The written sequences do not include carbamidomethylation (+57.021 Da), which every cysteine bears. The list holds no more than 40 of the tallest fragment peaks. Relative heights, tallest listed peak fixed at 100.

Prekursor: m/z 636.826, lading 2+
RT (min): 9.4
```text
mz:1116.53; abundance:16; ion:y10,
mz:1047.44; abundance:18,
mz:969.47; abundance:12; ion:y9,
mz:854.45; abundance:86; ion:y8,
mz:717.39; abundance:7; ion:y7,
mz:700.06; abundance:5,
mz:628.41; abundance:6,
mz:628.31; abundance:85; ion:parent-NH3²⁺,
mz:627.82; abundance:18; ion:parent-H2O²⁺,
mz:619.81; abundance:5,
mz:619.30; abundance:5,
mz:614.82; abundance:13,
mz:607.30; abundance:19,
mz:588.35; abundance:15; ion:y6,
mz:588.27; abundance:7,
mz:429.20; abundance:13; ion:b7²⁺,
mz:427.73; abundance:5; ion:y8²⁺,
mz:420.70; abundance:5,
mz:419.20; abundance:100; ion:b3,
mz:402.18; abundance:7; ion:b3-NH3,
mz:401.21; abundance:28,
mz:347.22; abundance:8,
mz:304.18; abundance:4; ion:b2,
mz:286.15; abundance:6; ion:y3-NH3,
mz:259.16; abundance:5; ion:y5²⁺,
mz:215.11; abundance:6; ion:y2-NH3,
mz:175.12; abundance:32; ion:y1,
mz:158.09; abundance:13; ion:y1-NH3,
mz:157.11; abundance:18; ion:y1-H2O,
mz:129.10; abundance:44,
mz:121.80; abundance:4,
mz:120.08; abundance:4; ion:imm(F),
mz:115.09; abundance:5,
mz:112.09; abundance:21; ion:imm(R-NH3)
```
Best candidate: RFDHEATLAGR [99%]
Mods: none
Chemical formula: C54H85N19O17
Theoretical neutral mass: 1271.6371 Da
Intensity explained: 74%
Bond coverage: 8 of 10
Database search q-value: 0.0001
Protein's organism: Myxococcus xanthus

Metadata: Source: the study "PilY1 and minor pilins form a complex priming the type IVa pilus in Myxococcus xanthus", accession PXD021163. Sample source (organism): Myxococcus xanthus DK 1622. Conditions of this sample: strain: DK1622 derivative. Proteins were cut into peptides with trypsin. Run on Q Exactive.